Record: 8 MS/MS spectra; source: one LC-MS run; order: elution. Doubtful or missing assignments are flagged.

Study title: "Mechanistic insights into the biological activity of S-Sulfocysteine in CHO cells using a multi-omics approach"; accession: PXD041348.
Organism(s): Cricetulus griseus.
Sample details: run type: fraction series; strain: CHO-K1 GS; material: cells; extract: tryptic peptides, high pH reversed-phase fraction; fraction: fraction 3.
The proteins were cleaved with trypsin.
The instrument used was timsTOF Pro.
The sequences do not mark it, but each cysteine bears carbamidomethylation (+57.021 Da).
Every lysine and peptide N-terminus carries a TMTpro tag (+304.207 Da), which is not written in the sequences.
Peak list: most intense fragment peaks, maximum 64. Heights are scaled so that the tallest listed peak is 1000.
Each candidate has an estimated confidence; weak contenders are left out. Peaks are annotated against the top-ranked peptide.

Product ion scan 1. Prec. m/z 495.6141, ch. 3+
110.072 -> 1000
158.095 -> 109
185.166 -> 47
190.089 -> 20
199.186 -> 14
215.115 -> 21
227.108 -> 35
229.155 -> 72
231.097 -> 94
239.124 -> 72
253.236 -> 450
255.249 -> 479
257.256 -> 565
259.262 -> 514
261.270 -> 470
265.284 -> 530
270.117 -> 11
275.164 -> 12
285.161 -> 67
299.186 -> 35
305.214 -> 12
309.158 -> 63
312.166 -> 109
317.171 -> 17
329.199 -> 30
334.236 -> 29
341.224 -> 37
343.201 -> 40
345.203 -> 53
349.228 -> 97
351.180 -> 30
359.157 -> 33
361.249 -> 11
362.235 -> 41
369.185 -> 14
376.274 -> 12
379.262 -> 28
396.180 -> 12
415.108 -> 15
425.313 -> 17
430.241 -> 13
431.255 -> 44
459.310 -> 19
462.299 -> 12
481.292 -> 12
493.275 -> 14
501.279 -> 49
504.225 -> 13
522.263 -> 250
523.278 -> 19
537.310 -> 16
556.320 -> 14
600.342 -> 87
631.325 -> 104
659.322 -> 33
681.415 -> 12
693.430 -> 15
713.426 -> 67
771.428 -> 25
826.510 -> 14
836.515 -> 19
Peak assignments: 110.072 H immonium | 158.095 y1-17 | 215.115 y2-17 | 305.214 cleaved tag | 312.166 y3-17 | 334.236 a1 | 362.235 b1 | 430.241 y4 | 501.279 y5 | 522.263 b2 | 600.342 y6 | 631.325 a3 | 659.322 b3 | 713.426 y7 | 826.510 y8
Call: GCHLLVATPGR
Reliability: 99%
Alternative assignments: none
Molecular formula: C58[13C]7H110N18[15N]2O17S

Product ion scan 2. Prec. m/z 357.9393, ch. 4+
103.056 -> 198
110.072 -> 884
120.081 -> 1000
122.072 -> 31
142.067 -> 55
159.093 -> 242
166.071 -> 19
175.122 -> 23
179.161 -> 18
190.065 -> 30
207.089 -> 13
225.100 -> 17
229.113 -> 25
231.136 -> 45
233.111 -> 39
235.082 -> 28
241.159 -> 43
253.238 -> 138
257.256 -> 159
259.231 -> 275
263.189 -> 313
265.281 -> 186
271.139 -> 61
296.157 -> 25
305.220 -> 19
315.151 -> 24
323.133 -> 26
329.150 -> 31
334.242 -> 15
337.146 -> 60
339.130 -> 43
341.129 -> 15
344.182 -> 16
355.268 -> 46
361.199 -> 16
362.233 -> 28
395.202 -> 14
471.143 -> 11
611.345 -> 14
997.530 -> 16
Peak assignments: no ion series assigned
Call: unknown

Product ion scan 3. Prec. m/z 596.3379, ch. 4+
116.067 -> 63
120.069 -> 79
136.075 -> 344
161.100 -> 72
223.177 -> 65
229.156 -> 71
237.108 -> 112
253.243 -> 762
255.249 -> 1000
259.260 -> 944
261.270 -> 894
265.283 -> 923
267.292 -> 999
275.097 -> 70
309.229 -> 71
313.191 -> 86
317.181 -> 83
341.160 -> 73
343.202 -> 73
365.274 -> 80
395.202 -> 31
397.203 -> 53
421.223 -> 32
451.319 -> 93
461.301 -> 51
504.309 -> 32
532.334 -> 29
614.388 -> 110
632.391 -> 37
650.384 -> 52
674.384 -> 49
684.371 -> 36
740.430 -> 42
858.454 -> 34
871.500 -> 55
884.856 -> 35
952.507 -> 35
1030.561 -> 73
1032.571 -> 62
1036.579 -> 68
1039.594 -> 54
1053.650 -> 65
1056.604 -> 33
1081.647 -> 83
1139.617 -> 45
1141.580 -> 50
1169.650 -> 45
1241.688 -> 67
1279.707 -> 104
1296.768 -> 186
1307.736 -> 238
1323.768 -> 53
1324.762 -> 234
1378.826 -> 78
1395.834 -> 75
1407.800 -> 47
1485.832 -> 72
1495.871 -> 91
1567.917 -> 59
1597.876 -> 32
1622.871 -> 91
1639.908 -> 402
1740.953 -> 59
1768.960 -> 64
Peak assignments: 136.075 Y immonium | 421.223 y4-17(2+) | 451.319 y1 | 614.388 y2 | 858.454 y4 | 871.500 b5-17 | 952.507 y14-18(2+) | 1081.647 b7-17 | 1296.768 a9 | 1307.736 b9-17 | 1324.762 b9 | 1622.871 b12-17 | 1639.908 b12 | 1740.953 a13 | 1768.960 b13
Call: RSPSRPLPEVTDEYK
Reliability: 40%
Alternative assignments: anything else, probability 60%

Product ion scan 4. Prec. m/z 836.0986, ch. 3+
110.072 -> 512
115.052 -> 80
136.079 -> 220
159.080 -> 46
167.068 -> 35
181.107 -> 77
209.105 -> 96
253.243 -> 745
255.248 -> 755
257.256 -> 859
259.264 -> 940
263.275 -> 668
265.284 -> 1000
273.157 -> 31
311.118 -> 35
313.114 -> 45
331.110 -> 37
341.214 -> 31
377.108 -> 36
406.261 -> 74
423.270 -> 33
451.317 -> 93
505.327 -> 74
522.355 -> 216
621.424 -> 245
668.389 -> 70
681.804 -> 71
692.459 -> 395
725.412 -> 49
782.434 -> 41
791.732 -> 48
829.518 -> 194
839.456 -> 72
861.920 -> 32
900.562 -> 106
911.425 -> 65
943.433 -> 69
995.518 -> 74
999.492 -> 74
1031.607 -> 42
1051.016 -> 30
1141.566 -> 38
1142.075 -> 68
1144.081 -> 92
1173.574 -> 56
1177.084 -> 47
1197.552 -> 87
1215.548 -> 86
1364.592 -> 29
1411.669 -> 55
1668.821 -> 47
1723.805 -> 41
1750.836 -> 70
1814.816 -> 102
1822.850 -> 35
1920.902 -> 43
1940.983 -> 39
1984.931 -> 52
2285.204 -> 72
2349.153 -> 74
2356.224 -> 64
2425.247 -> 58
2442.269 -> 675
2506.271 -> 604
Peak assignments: 110.072 H immonium | 406.261 b1 | 451.317 y1 | 505.327 b2 | 522.355 y2 | 621.424 y3 | 668.389 b3 | 692.459 y4 | 725.412 b4 | 782.434 b5 | 829.518 y5 | 839.456 b6 | 900.562 y6 | 911.425 y15-17(2+) | 943.433 b15(2+) | 999.492 b7 | 1031.607 y7 | 1051.016 y17(2+) | 1197.552 b9-18 | 1215.548 b9 | 1814.816 b14 | 1984.931 b16 | 2506.271 parent
Call: TVYGGGCSEM[Oxidation]LMAHAVAK
Reliability: 98%
Alternative assignments: none
Molecular formula: C95[13C]14H178N24[15N]4O32S3
Protein: T-complex protein 1 subunit beta (Cct2, G3HZ42)
Location: 406-423
Taxon: Cricetulus griseus

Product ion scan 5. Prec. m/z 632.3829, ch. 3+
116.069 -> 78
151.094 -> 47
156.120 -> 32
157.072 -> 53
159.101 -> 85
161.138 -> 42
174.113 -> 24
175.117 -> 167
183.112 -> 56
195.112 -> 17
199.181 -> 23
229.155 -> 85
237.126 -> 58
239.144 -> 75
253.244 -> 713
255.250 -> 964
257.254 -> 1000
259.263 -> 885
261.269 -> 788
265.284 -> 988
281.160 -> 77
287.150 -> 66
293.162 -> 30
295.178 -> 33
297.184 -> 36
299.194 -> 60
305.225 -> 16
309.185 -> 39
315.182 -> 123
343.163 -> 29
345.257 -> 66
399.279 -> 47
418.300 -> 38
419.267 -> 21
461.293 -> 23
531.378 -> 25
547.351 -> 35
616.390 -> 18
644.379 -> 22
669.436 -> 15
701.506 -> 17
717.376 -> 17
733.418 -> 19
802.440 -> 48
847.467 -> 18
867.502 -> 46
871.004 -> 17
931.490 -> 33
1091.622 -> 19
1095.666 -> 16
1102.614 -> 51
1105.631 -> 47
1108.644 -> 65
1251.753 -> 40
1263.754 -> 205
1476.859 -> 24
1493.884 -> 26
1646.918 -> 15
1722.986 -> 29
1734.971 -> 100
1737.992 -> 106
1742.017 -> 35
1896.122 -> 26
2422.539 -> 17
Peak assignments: 175.117 y1 | 547.351 b4(2+) | 644.379 y5 | 802.440 y7 | 931.490 y8 | 1251.753 b6 | 1476.859 y10 | 1493.884 b8
Call: NKLEASIENLR
Reliability: 90%
Alternative assignments: none
Molecular formula: C70[13C]14H145N19[15N]4O25

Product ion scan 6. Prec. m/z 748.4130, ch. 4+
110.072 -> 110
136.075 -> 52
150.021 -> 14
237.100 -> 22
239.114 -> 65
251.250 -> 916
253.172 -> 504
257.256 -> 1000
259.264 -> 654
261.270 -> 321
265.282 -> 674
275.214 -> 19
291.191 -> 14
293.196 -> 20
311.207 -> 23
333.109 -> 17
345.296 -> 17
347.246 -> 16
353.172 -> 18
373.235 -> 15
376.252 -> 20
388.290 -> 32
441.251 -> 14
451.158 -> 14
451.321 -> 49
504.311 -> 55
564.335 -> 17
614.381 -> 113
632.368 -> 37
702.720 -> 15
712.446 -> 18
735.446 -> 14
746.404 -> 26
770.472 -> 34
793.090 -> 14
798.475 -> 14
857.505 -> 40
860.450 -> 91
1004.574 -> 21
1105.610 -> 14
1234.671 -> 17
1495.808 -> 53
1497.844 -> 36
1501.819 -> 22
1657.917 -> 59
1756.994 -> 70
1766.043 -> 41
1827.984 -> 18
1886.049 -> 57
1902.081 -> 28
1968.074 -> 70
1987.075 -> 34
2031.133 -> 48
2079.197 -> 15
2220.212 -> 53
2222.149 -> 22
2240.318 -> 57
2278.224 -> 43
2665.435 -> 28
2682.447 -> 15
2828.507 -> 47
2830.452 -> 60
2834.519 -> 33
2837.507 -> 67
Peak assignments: 110.072 H immonium | 136.075 Y immonium | 376.252 b1 | 451.321 y1 | 504.311 b2 | 614.381 y2 | 632.368 b3 | 746.404 b4 | 770.472 y4 | 793.090 b16(3+) | 857.505 y5 | 860.450 b5 | 1004.574 y6 | 1105.610 y7 | 1234.671 y8 | 1657.917 b9 | 1756.994 b10 | 1766.043 y10 | 1886.049 b11 | 1987.075 b12 | 2278.224 b15
Call: AQQNNVEHKVETFSGVYK
Reliability: 99%
Alternative assignments: none
Molecular formula: C115[13C]21H215N29[15N]6O39
Protein: 40S ribosomal protein S7 (Rps7, A0A3L7HDQ3)
Location: 161-178
Taxon: Cricetulus griseus

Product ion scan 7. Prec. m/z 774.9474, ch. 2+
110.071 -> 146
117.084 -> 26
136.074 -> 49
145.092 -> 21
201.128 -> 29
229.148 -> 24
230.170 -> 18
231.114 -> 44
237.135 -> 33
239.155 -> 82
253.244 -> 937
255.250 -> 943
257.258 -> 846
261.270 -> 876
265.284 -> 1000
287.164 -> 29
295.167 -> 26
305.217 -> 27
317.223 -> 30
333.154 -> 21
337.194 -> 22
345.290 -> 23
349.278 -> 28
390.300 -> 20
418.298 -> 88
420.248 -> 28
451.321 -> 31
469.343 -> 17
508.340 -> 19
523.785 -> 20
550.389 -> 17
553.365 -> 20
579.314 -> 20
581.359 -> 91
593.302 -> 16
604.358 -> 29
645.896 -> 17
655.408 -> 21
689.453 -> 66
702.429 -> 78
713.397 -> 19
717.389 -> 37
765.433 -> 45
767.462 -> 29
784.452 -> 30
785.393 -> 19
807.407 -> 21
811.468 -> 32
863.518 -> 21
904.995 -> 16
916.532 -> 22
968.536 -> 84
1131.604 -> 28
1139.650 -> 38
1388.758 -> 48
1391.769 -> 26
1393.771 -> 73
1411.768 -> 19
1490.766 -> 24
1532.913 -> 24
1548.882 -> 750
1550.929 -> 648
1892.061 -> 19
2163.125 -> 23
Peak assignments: 136.074 Y immonium | 390.300 a1 | 418.298 b1 | 451.321 y1 | 508.340 y2 | 553.365 a2 | 581.359 b2 | 655.408 y3 | 784.452 y4 | 968.536 y6 | 1131.604 y7 | 1548.882 parent
Call: IYPSEFGK
Reliability: 90%
Alternative assignments: none
Molecular formula: C61[13C]14H115N11[15N]4O19

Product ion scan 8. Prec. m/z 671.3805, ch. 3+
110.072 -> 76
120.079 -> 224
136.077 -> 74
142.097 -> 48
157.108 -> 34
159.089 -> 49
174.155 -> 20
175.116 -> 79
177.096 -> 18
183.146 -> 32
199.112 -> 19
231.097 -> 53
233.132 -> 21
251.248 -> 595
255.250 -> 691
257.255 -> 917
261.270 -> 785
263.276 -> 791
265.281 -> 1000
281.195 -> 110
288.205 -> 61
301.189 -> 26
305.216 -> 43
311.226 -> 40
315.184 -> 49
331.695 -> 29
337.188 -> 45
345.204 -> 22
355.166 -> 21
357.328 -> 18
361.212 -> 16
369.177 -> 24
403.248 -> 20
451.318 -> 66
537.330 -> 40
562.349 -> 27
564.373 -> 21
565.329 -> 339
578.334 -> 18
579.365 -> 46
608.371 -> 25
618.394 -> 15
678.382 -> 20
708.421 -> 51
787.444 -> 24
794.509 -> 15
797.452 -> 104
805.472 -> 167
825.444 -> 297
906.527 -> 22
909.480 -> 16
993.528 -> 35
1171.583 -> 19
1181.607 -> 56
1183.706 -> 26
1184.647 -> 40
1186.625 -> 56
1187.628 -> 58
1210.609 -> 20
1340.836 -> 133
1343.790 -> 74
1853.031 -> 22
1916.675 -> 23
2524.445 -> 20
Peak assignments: 136.077 Y immonium | 305.216 cleaved tag | 451.318 y1 | 537.330 a2 | 562.349 y2-17 | 565.329 b2 | 708.421 y3 | 797.452 a4 | 805.472 y4 | 825.444 b4 | 906.527 y5 | 993.528 b6
Call: PYPYPALTPEQK
Reliability: 90%
Alternative assignments: none
Molecular formula: C83[13C]14H148N16[15N]4O25
Protein: Fructose-bisphosphate aldolase (Aldoa, A0A061IB69)
Location: 56-67
Taxon: Cricetulus griseus